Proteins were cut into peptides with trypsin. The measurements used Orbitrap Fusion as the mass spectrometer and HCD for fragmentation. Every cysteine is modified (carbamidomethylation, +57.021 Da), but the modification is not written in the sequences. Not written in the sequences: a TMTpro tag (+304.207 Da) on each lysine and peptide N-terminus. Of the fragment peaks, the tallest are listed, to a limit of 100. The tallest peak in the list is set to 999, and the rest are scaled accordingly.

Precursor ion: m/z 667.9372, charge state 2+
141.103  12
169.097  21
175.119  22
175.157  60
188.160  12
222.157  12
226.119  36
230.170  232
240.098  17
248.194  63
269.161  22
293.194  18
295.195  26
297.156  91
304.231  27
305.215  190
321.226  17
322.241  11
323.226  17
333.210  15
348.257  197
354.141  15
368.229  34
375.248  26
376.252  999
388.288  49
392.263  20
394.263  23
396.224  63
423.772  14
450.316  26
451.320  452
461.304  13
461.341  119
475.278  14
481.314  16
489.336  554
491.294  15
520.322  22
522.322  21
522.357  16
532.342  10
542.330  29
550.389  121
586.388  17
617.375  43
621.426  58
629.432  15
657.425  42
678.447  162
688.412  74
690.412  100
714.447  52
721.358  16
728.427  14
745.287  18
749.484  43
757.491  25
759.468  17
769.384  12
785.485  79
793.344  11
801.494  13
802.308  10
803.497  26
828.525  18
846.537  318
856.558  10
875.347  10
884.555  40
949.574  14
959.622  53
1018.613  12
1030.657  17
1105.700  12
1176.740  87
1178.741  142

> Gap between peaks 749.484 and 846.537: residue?
The match is proline (P): gap 97.053, residue mass 97.053.

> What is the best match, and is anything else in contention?
ALPAGAVK, 0.99

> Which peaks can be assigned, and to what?
y1 = 451.320 | y2 = 550.389 | y3 = 621.426 | y4 = 678.447 | y5 = 749.484 | y5²⁺ = 375.248 | y6 = 846.537 | y6²⁺ = 423.772 | y7 = 959.622 | b1 = 376.252 | b2 = 489.336 | b3 = 586.388 | b4 = 657.425 | b5 = 714.447 | b6 = 785.485 | b7 = 884.555 | a1 = 348.257 | a2 = 461.341 | a4 = 629.432 | a6 = 757.491 | a7 = 856.558 | internal PA-CO = 141.103 | internal PA = 169.097 | internal PAG = 226.119 | internal PAGA = 297.156 | internal PAGAV = 396.224 | whole tag = 305.215

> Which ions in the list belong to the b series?
b1, b2, b3, b4, b5, b6 and b7.